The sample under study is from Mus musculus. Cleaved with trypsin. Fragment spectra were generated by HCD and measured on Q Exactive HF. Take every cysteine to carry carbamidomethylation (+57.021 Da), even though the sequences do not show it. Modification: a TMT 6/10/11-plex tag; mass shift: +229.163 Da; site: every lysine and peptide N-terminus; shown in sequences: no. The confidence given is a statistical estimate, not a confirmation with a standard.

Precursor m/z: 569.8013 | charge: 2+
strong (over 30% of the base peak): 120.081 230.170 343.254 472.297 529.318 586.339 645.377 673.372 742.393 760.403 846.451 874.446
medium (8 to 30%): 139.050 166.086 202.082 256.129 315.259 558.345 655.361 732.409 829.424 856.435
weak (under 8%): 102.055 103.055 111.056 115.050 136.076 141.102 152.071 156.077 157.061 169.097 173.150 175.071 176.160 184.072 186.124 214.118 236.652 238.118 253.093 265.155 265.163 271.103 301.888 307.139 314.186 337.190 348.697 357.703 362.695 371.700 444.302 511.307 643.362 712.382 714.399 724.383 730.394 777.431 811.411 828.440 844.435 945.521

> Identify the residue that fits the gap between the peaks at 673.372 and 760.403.
That is a gap of 87.031, so it matches serine (S) (residue mass 87.032).

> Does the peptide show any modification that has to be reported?
Nope.

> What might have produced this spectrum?
1) IEGGSSNVF (confident)

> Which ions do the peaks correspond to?
imm. E = 102.06, internal GG = 115.05, imm. F = 120.08, internal SS-H2O = 157.06, y1 = 166.09, internal SS = 175.07, internal SN-H2O = 184.07, internal NV-CO = 186.12, internal SN = 202.08, internal NV = 214.12, tag ion = 230.17, y2 = 265.16, a1 = 315.26, b1 = 343.25, a2 = 444.30, b2 = 472.30, b3-H2O = 511.31, b3 = 529.32, a4 = 558.35, b4 = 586.34, a5 = 645.38, b5-H2O = 655.36, b5 = 673.37, a6 = 732.41, b6-H2O = 742.39, b6 = 760.40, a7 = 846.45, b7-H2O = 856.44, b7 = 874.45

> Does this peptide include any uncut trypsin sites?
Missed cleavages: none.

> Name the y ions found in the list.
y1 and y2.

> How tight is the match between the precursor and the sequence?
Error in ppm: +1.0 (calculated m/z 569.8007).